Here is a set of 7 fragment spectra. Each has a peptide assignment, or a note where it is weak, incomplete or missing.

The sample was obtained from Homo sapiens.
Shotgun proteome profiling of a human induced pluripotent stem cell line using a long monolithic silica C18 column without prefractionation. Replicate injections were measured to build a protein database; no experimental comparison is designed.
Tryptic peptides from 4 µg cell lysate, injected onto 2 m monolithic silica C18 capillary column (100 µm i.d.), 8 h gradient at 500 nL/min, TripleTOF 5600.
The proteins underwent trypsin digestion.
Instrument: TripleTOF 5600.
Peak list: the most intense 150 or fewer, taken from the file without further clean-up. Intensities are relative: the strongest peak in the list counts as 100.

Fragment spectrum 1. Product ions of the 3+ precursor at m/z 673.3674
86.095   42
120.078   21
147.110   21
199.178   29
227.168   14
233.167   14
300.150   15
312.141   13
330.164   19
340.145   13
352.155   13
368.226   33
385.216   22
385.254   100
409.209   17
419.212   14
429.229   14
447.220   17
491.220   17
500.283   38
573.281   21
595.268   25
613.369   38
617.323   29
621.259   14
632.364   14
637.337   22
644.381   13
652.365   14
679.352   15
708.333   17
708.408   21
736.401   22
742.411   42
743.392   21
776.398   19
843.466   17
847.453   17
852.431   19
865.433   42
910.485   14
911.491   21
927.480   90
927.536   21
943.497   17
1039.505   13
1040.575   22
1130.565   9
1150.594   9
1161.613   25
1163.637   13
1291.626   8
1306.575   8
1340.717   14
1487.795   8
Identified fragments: 385.254 y3; 500.283 y4; 613.369 y5; 742.411 y6; 927.480 y8; 1040.575 y9; 736.401 b7; 865.433 b8; 368.226 y3-NH3; 852.431 y15-NH3^2; 199.178 a2; 708.408 a7; 447.220 int FGEL; 86.095 Imm-L/I; 120.078 Imm-F
Peptide: ILASFFGELLGQEIDPLR
How sure: 0.90
PTMs: none
Protein match: Kynurenine--oxoglutarate transaminase 1 (KYAT1, Q16773)

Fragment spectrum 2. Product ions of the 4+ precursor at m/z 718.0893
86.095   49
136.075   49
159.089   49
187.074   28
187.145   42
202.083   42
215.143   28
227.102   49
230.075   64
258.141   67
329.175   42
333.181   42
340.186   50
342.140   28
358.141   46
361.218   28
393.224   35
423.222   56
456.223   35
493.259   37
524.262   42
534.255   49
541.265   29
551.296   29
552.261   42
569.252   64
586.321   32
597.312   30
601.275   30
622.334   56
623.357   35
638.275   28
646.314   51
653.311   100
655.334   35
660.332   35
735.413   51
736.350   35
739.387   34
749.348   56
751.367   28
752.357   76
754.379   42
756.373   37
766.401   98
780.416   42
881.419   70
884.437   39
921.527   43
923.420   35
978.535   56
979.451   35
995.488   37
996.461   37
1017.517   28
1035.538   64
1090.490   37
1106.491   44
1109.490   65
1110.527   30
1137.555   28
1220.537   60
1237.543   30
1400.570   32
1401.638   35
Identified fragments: 423.222 y3; 552.261 y4; 653.311 y5; 766.401 y6; 881.419 y7; 995.488 y8; 1109.490 y9; 1237.543 y10; 736.350 y12^2; 230.075 b2; 569.252 b5; 258.141 y2-H2O; 534.255 y4-H2O; 1220.537 y10-NH3; 202.083 a2; 340.186 int PEI; 86.095 Imm-L/I; 136.075 Imm-Y
Peptide: NDPEILAMTNLVSAYQNNDITEFEK
How sure: 0.90
PTMs: none
Protein match: COP9 signalosome complex subunit 2 (COPS2, P61201)

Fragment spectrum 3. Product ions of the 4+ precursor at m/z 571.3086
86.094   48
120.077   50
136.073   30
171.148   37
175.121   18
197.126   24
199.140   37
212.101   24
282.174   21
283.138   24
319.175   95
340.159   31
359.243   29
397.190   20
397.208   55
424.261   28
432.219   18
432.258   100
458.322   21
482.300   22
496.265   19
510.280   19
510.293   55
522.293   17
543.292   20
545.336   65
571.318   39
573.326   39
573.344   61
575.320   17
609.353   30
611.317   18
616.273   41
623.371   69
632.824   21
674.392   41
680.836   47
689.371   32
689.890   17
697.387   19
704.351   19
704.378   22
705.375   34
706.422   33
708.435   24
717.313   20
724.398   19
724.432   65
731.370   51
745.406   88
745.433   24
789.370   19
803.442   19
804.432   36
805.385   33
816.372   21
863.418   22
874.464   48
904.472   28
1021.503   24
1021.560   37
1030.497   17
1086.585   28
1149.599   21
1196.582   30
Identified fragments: 175.121 y1; 319.175 y3; 432.258 y4; 545.336 y5; 674.392 y6; 745.433 y7; 874.464 y8; 1149.599 y10; 680.836 y12^2; 731.370 y13^2; 708.435 b7; 171.148 a2; 571.318 p^4; 397.208 int PLAD; 510.293 int PLADI; 86.094 Imm-L/I
Peptide: VVPLADIITPNQFEAELLSGR
How sure: 0.99
PTMs: none
Protein match: Pyridoxal kinase (PDXK, O00764)

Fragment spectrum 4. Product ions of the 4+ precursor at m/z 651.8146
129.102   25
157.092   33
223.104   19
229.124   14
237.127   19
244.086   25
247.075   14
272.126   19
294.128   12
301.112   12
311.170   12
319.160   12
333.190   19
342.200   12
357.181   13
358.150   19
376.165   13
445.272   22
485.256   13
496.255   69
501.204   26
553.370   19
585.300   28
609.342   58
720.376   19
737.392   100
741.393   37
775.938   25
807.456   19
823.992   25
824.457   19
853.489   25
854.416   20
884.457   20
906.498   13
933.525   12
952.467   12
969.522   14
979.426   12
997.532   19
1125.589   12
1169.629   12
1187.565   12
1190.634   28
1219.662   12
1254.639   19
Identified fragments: 333.190 y3; 496.255 y4; 609.342 y5; 737.392 y6; 997.532 y8; 1125.589 y9; 1254.639 y10; 272.126 b3; 741.393 b7; 1187.565 b11; 720.376 y6-NH3; 933.525 y8-CH4SO; 1190.634 y10-CH4SO; 952.467 b9-NH3; 129.102 a2; 357.181 int LDQ
Peptide: GVDLDQLLDMSYEQLM[+15.9949]QLYSAR
How sure: 0.80
Alternatives: GVDLDQLLDM[+15.9949]SYEQLMQLYSAR [0.10]
The doubt is over which residue is modified.
Protein match: Small ribosomal subunit protein uS19 (RPS15, P62841)

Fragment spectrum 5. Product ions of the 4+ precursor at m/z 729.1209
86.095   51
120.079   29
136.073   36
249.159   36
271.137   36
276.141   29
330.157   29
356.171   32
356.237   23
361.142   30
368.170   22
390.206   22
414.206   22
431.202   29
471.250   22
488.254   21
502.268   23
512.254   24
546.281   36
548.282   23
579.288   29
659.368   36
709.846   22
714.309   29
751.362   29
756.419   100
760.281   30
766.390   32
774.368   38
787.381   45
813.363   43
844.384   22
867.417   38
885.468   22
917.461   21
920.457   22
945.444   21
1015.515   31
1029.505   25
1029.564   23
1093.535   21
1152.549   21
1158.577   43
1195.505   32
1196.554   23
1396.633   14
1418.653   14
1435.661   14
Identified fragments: 546.281 y4; 659.368 y5; 756.419 y6; 885.468 y7; 1029.505 y9; 1158.577 y10; 414.206 b4; 945.444 b9; 86.095 Imm-L/I
Peptide: ADLNTITESSAALQNLIEGSEPILEER
How sure: 0.90
PTMs: none
Protein match: Utrophin (UTRN, P46939)

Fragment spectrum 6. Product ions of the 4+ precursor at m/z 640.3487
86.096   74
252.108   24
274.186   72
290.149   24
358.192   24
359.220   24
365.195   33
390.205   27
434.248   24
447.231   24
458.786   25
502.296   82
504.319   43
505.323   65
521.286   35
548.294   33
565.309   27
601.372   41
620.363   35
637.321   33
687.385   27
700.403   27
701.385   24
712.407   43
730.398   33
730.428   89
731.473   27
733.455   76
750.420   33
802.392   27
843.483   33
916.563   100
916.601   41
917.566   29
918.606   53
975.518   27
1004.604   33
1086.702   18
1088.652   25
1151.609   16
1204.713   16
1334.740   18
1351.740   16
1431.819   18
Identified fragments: 274.186 y2; 502.296 y4; 601.372 y5; 730.398 y6; 843.483 y7; 252.108 b2; 365.195 b3; 565.309 b5; 975.518 b9; 712.407 y6-H2O; 447.231 b4-NH3; 86.096 Imm-L/I
Peptide: NHLVTLPEAIHFLTEIEVLDVR
How sure: 0.90
PTMs: none
Protein match: Protein flightless-1 homolog (FLII, Q13045)

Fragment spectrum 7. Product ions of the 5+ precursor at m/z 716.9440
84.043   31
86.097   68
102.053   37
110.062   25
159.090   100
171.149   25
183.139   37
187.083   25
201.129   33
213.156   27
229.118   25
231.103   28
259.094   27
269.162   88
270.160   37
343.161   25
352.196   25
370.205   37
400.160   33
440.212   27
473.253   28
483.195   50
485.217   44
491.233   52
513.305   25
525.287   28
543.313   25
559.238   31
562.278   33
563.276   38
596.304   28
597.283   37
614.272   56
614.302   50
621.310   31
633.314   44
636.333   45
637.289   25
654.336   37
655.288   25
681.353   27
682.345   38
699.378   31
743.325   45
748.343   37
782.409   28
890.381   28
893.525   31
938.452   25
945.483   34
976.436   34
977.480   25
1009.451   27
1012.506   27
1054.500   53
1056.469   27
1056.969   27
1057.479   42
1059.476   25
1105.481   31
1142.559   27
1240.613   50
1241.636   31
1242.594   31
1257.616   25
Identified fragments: 269.162 y2; 370.205 y3; 614.272 y5; 743.325 y6; 1056.469 y18^2; 513.305 b5; 699.378 b7; 1257.616 b12; 352.196 y3-H2O; 681.353 b7-H2O; 682.345 b7-NH3; 1054.500 b11-NH3; 1240.613 b12-NH3; 171.149 a2; 343.161 int LDN; 86.097 Imm-L/I; 159.090 Imm-W; 1056.969 y18^2 13C; 1057.479 y18^2 13C2
Peptide: VVSLNGELGDSWIVPLDNLTKDDLDEEEDTHL
How sure: 0.90
PTMs: none
Protein match: Podocalyxin (PODXL, O00592)